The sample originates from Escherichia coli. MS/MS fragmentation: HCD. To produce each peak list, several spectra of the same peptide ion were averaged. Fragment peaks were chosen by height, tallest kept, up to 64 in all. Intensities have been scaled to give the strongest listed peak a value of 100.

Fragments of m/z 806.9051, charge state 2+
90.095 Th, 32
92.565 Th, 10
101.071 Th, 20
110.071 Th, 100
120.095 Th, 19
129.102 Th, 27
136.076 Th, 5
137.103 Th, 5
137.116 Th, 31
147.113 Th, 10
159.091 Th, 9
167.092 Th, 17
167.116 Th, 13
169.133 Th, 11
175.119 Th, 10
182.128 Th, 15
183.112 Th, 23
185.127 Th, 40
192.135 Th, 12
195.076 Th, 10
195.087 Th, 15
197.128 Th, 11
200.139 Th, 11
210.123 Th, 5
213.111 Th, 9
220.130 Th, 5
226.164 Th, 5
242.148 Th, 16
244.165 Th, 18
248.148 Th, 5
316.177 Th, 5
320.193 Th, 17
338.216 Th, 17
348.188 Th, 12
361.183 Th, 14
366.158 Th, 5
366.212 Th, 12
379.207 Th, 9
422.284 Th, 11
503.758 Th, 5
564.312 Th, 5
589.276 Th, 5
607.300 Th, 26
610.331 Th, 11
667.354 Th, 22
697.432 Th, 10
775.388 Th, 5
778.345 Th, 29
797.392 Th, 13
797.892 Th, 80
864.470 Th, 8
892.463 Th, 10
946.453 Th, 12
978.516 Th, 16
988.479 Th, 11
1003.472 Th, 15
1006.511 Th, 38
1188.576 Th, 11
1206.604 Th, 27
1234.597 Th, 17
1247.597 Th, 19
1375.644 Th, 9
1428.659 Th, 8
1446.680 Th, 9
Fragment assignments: {"110.071": "immonium H", "167.092": "int HG-CO", "167.116": "y1-H2O", "185.127": "y1", "195.087": "int HG", "242.148": "y2", "338.216": "a4", "366.158": "int PMH", "366.212": "b4", "379.207": "y3", "503.758": "b11++", "607.300": "y5", "610.331": "b6", "667.354": "b7", "797.892": "precursor-H2O++", "864.470": "a10", "892.463": "b10", "946.453": "y9", "978.516": "a11", "1003.472": "y10", "1006.511": "b11", "1206.604": "a13", "1234.597": "b13", "1247.597": "y12", "1375.644": "y14", "1446.680": "y15"}
Likeliest peptide: R(+10)AGAPFGPGANPMHGR(+10) (prob. 0.99)
Mods: a heavy SILAC label on R1 and a heavy SILAC label on R16 | Intensity explained: 55% | Protein match: Formate acetyltransferase 1 (pflB, P09373) | Position in protein: 625-640 | Species: Escherichia coli | Order taken from the database: G3-A4, P5-F6, P8-A10, P12-M13